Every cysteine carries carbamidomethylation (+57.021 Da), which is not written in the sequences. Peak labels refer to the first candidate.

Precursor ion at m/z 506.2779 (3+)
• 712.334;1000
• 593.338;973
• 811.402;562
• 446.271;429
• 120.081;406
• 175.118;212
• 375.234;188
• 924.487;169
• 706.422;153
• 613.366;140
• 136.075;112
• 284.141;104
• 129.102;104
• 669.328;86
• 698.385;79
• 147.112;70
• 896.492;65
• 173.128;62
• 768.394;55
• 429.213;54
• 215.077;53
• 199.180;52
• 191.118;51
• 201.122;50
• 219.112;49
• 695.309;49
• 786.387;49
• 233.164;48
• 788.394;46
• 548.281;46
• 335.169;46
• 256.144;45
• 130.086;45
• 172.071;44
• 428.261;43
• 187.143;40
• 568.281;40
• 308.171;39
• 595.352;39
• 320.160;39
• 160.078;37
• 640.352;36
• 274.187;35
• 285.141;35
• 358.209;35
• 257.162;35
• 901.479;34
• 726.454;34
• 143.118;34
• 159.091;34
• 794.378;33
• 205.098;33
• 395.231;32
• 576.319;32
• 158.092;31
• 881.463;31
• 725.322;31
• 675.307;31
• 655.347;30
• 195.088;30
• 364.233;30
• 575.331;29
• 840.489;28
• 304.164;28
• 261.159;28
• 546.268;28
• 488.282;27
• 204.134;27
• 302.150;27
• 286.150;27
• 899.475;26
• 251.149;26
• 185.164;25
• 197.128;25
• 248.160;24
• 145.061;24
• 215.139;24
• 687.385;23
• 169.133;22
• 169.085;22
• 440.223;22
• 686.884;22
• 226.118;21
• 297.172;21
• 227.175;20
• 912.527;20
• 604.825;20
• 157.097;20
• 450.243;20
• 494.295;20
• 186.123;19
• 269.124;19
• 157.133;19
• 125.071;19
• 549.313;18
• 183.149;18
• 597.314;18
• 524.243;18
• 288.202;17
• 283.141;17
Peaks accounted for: 120.081 is immonium F, 145.061 is b1, 158.092 is y1-NH3, 173.128 is internal-TV-CO, 175.118 is y1, 191.118 is internal-FA-CO, 201.122 is internal-TV, 219.112 is internal-FA, 233.164 is internal-IF-CO, 257.162 is y2-NH3, 261.159 is internal-IF, 274.187 is y2, 297.172 is y5++, 302.150 is internal-FAT-H2O, 320.160 is internal-FAT, 358.209 is y3-NH3, 375.234 is y3, 428.261 is y4-H2O, 440.223 is internal-RPAD, 446.271 is y4, 575.331 is y5-H2O, 593.338 is y5, 597.314 is b5, 686.884 is y12++, 687.385 is y12++ isotope, 695.309 is b6-NH3, 706.422 is y6, 712.334 is b6, 794.378 is b7-NH3, 811.402 is b7, 896.492 is a8, 924.487 is b8
Candidate: [Carbamyl]-TQRPADVIFATVR
Probability: 0.99
Intensity explained: 66% | Protein: DNA replication licensing factor MCM7 (MCM7, P33993) | Location: 654-666 | Protein's organism: Homo sapiens | Neutral mass: 1515.812 Da

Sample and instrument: Origin (species): Homo sapiens. Sample details: run type: fraction series; strain: HEK293; material: cells; dose: 1 mg peptide; fraction: 04. Digestion: trypsin. The peptide ions were fragmented by HCD.